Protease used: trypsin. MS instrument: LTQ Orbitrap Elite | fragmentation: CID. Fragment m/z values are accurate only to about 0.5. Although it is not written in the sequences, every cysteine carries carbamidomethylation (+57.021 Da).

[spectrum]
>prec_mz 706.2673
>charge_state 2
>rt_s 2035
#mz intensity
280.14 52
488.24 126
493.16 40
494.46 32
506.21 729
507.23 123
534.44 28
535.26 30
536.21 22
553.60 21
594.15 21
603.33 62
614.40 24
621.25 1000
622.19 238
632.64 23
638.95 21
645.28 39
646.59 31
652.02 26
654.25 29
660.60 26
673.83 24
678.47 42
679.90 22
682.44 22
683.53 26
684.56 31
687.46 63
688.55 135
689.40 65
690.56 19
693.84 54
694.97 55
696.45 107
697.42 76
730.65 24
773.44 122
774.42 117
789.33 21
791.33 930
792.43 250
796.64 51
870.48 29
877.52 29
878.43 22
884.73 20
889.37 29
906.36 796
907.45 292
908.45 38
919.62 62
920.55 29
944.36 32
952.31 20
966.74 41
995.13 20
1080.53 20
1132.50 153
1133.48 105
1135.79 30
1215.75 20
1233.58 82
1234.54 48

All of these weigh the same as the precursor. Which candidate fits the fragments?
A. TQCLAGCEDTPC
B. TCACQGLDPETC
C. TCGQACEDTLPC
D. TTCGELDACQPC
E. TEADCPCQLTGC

Result: B, TCACQGLDPETC.

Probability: 99%
Matched peaks:
m/z 280.14: y2
m/z 506.21: y4
m/z 791.33: y7
m/z 493.16: b4
m/z 906.36: b8
m/z 1132.50: b10
m/z 1233.58: b11
m/z 488.24: y4-H2O
m/z 889.37: b8-NH3
m/z 621.25: y5 or b5
m/z 773.44: y7-H2O or b7-H2O
m/z 507.23: y4 M+1
m/z 792.43: y7 M+1
m/z 907.45: b8 M+1
m/z 1234.54: b11 M+1